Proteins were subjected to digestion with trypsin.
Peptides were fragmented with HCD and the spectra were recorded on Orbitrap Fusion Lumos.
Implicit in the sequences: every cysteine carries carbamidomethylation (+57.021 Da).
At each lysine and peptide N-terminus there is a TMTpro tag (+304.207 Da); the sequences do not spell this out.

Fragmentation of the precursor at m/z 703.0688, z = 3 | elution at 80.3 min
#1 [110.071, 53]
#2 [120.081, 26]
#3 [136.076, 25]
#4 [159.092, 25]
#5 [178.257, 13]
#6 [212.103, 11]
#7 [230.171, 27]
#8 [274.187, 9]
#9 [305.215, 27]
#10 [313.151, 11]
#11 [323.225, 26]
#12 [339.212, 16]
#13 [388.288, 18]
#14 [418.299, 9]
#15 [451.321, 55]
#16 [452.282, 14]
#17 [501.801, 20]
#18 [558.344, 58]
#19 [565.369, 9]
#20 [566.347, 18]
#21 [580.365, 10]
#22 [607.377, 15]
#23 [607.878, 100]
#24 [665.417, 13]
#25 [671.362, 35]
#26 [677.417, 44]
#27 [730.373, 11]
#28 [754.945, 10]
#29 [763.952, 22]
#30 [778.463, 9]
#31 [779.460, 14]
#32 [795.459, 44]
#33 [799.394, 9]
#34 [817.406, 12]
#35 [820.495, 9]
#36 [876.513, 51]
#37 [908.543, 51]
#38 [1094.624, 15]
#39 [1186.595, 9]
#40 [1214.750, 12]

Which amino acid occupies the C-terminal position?
It is lysine (K).

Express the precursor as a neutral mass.
Take the m/z, subtract 1.00728, multiply what remains by 3, and you get 2106.185 Da.

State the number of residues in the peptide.
It contains 12 residues.

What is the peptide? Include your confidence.
FITEIWHPNVDK 99%

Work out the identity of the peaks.
immonium H at 110.07 | immonium F at 120.08 | immonium W at 159.09 | internal-PN at 212.10 | intact tag at 305.22 | y1 at 451.32 | b1 at 452.28 | b2 at 565.37 | y2 at 566.35 | y3 at 665.42 | y4 at 779.46 | b4 at 795.46 | y5 at 876.51 | b5 at 908.54 | b6 at 1094.62

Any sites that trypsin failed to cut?
No.

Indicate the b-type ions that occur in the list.
b1, b2, b4, b5 and b6.